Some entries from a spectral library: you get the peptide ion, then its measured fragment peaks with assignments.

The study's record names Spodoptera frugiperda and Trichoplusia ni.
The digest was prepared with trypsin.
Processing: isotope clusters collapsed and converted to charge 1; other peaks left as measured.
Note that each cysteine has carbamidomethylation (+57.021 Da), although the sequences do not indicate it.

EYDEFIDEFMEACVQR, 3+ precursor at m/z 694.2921
m/z 120.081 (I 45) imm. F
m/z 133.086 (I 24)
m/z 136.076 (I 3) imm. Y
m/z 163.577 (I 3)
m/z 175.118 (I 15) y1
m/z 177.112 (I 4)
m/z 190.269 (I 3)
m/z 198.659 (I 3)
m/z 203.120 (I 4)
m/z 208.042 (I 3)
m/z 217.081 (I 4)
m/z 232.075 (I 3) internal-AC
m/z 233.166 (I 3)
m/z 245.076 (I 26) internal-DE
m/z 247.108 (I 6)
m/z 251.123 (I 5)
m/z 261.092 (I 5) internal-ME
m/z 275.103 (I 5) b2-H2O
m/z 286.150 (I 6) y2-NH3
m/z 303.179 (I 6) y2
m/z 316.145 (I 4)
m/z 390.131 (I 4) b3-H2O
m/z 392.145 (I 19) internal-DEF
m/z 402.248 (I 8) y3
m/z 408.140 (I 4) b3
m/z 505.236 (I 4)
m/z 519.176 (I 6) b4-H2O
m/z 537.189 (I 4) b4
m/z 562.280 (I 26) y4
m/z 633.314 (I 75) y5
m/z 684.251 (I 6) b5
m/z 738.313 (I 4)
m/z 762.357 (I 100) y6
m/z 893.402 (I 48) y7
m/z 894.390 (I 17)
m/z 1040.474 (I 15) y8
m/z 1041.423 (I 7) b8
m/z 1284.547 (I 5) y10
m/z 1285.565 (I 5)
Confidence: very strong, 99%

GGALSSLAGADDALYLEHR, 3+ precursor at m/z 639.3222
m/z 120.081 (I 7)
m/z 126.179 (I 4)
m/z 129.102 (I 7)
m/z 136.076 (I 6) imm. Y
m/z 147.112 (I 8)
m/z 147.369 (I 5)
m/z 147.385 (I 6)
m/z 147.397 (I 21)
m/z 147.419 (I 11)
m/z 147.435 (I 6)
m/z 155.118 (I 6)
m/z 157.133 (I 5)
m/z 173.129 (I 7)
m/z 175.119 (I 10) y1
m/z 186.087 (I 37) b3
m/z 213.088 (I 8)
m/z 228.134 (I 36)
m/z 254.149 (I 7)
m/z 270.145 (I 23)
m/z 271.176 (I 20) a4
m/z 273.120 (I 10)
m/z 277.260 (I 6)
m/z 294.180 (I 5)
m/z 299.172 (I 8) b4
m/z 312.179 (I 23) y2
m/z 346.627 (I 6)
m/z 430.156 (I 7)
m/z 430.258 (I 6)
m/z 441.222 (I 22) y3
m/z 468.730 (I 12)
m/z 520.996 (I 6)
m/z 554.311 (I 27) y4
m/z 601.799 (I 7) y10^2
m/z 684.331 (I 11)
m/z 692.332 (I 7)
m/z 717.370 (I 64) y5
m/z 756.879 (I 7) y14-H2O^2
m/z 777.374 (I 8)
m/z 809.383 (I 11) y15^2
m/z 813.384 (I 9)
m/z 830.457 (I 29) y6
m/z 867.443 (I 7)
m/z 901.479 (I 21) y7
m/z 936.455 (I 33)
m/z 966.503 (I 9)
m/z 989.456 (I 9)
m/z 990.450 (I 13)
m/z 1016.527 (I 12) y8
m/z 1131.541 (I 23) y9
m/z 1202.583 (I 9) y10
m/z 1259.607 (I 100) y11
m/z 1330.637 (I 65) y12
m/z 1611.322 (I 6)
Confidence: very strong, 99%

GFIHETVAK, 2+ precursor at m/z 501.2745
m/z 120.081 (I 7) imm. F
m/z 129.102 (I 20) y1-H2O
m/z 130.087 (I 13) y1-NH3
m/z 147.113 (I 22) y1
m/z 173.093 (I 8)
m/z 175.119 (I 4)
m/z 177.103 (I 27) a2
m/z 199.180 (I 5)
m/z 200.139 (I 4) y2-H2O
m/z 201.087 (I 4)
m/z 201.123 (I 2) y2-NH3
m/z 205.097 (I 16) b2
m/z 218.150 (I 18) y2
m/z 224.138 (I 2)
m/z 242.150 (I 5)
m/z 251.149 (I 5) internal-IH
m/z 260.197 (I 4)
m/z 267.107 (I 7) internal-HE
m/z 317.220 (I 2) y3
m/z 355.234 (I 2)
m/z 368.156 (I 5) internal-HET
m/z 378.705 (I 5)
m/z 380.196 (I 2) internal-IHE
m/z 418.267 (I 13) y4
m/z 427.247 (I 4) a4
m/z 449.216 (I 2)
m/z 455.240 (I 8) b4
m/z 467.228 (I 6) internal-HETV
m/z 472.766 (I 4) y8^2
m/z 473.261 (I 5)
m/z 483.331 (I 10)
m/z 484.315 (I 14)
m/z 488.284 (I 2)
m/z 529.297 (I 4) y5-H2O
m/z 538.263 (I 11)
m/z 547.309 (I 27) y5
m/z 556.285 (I 2) a5
m/z 559.324 (I 2)
m/z 574.313 (I 2)
m/z 580.314 (I 2)
m/z 584.285 (I 9) b5
m/z 594.810 (I 2)
m/z 634.807 (I 2)
m/z 643.320 (I 7)
m/z 643.808 (I 2)
m/z 651.343 (I 2)
m/z 657.325 (I 2)
m/z 666.361 (I 5) y6-H2O
m/z 667.324 (I 6) b6-H2O
m/z 684.369 (I 100) y6
m/z 685.352 (I 20)
m/z 703.339 (I 2)
m/z 717.377 (I 2)
m/z 756.401 (I 2) a7
m/z 766.387 (I 16) b7-H2O
m/z 774.376 (I 16)
m/z 784.402 (I 7) b7
m/z 797.453 (I 52) y7
m/z 855.436 (I 8) b8
m/z 1001.542 (I 65) parent
m/z 1073.587 (I 13)
m/z 1174.563 (I 6)
m/z 1302.655 (I 26)
m/z 1431.704 (I 12)
Confidence: very strong, 99%

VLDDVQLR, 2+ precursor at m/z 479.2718
m/z 175.119 (I 5) y1
m/z 185.165 (I 33) a2
m/z 213.160 (I 8) b2
m/z 229.119 (I 1) internal-LD
m/z 271.177 (I 1) y2-NH3
m/z 288.203 (I 1) y2
m/z 330.129 (I 1) internal-DDV
m/z 344.147 (I 1) internal-LDD
m/z 399.236 (I 1) y3-NH3
m/z 416.262 (I 5) y3
m/z 443.213 (I 1) b4
m/z 458.191 (I 1) internal-DDVQ
m/z 515.331 (I 19) y4
m/z 630.357 (I 20) y5
m/z 727.375 (I 2) y6-H2O
m/z 728.366 (I 2)
m/z 745.384 (I 100) y6
m/z 774.452 (I 1)
m/z 858.469 (I 34) y7
Confidence: very strong, 99%